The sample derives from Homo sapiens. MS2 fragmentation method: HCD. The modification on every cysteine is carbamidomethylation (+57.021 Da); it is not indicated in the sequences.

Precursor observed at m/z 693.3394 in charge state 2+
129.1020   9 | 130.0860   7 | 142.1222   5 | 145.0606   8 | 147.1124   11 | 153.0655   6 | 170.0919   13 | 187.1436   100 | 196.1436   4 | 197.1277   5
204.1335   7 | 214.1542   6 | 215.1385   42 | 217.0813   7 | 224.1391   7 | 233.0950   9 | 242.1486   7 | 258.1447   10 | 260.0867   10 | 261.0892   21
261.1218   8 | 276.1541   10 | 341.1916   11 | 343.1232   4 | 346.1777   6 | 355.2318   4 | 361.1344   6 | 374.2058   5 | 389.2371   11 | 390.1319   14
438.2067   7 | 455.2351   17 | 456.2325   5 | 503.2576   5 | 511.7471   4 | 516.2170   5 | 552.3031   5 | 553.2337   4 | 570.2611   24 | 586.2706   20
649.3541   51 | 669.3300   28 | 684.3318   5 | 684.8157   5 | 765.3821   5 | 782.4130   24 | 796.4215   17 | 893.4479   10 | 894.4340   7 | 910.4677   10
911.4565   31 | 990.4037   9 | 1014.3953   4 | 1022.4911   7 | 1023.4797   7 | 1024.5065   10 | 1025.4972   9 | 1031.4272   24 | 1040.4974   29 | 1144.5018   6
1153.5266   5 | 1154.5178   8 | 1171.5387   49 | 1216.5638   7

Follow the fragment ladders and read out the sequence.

The precursor at m/z 693.3394 with charge 2+ has a neutral mass of 1384.664 Da.

Beginning at water plus a proton (19.018), read the y ions from the C-terminus:
y1 147.1124: +128.0946 = K
y2 204.1335: +57.0211 = G
y3 341.1916: +137.0581 = H
y4 455.2351: +114.0435 = N
y5 570.2611: +115.0260 = D
y6 669.3300: +99.0689 = V
y7 782.4130: +113.0830 = L/I
y8 911.4565: +129.0435 = E
y9 1040.4974: +129.0409 = E
y10 1171.5387: +131.0413 = M
Step from the last y ion to MH+: 214.13 = a gap that fits L/I + T (order open)

The b ions, taken from the N-terminus, build up from a proton (1.007):
b2 215.1385: +214.1312 = a gap that fits L/I + T (order open)
b3 346.1777: +131.0392 = M

What the steps support is {214.1312}MEELVDNHGK; they leave the rest open. Read L as L or I.

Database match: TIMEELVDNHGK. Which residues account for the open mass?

214.1312: TI, 214.132 by calculation
Peptide mass: 1384.666 Da (calculated).

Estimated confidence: 0.99
Ions assigned:
129.1020 y1-H2O
130.0860 y1-NH3
147.1124 y1
187.1436 a2
197.1277 b2-H2O
204.1335 y2
215.1385 b2
233.0950 int(ME-CO)
261.0892 int(ME)
341.1916 y3
346.1777 b3
390.1319 int(MEE)
438.2067 y4-NH3
455.2351 y4
456.2325 y8^2
511.7471 y9-H2O^2
553.2337 y5-NH3
570.2611 y5
586.2706 y10^2
669.3300 y6
684.3318 prec-H2O^2
765.3821 y7-NH3
782.4130 y7
893.4479 y8-H2O
894.4340 y8-NH3
911.4565 y8
1022.4911 y9-H2O
1023.4797 y9-NH3
1040.4974 y9
1153.5266 y10-H2O
1154.5178 y10-NH3
1171.5387 y10
Likely interfering peptide: SGDTNNFPYLEK (2+), giving b2 145.0606, b3 260.0867, y2 276.1541, b4 361.1344, y3 389.2371, y4 552.3031, y5 649.3541, y6 796.4215, y7 910.4677, y8 1024.5065